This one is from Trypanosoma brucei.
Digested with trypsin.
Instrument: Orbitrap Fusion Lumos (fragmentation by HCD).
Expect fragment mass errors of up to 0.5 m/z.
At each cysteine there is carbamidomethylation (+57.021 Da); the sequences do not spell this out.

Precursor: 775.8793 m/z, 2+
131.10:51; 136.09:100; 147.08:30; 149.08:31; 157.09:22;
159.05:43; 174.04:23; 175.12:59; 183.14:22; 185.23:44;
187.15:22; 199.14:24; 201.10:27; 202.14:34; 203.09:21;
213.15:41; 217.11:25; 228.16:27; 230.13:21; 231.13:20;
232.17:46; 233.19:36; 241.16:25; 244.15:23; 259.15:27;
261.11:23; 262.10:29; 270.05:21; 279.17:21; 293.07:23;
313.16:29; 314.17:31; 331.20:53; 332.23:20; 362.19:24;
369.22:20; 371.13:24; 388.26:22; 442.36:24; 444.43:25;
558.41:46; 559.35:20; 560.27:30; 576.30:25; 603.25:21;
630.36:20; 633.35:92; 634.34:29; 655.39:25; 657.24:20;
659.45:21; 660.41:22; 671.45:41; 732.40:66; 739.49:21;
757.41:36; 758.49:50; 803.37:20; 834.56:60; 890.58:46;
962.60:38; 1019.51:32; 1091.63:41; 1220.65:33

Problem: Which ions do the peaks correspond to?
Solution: 136.09 Y immonium; 174.04 a2; 175.12 y1; 202.14 b2; 232.17 y2; 313.16 b3-18; 314.17 b3-17; 331.20 b3 or y3; 444.43 y4; 558.41 y5; 559.35 y5 M+1; 671.45 y6; 834.56 y7; 962.60 y8; 1091.63 y9; 1220.65 y10

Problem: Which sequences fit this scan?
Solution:
1) NSEEEQYLNLVGR	99%

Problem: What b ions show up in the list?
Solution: b2.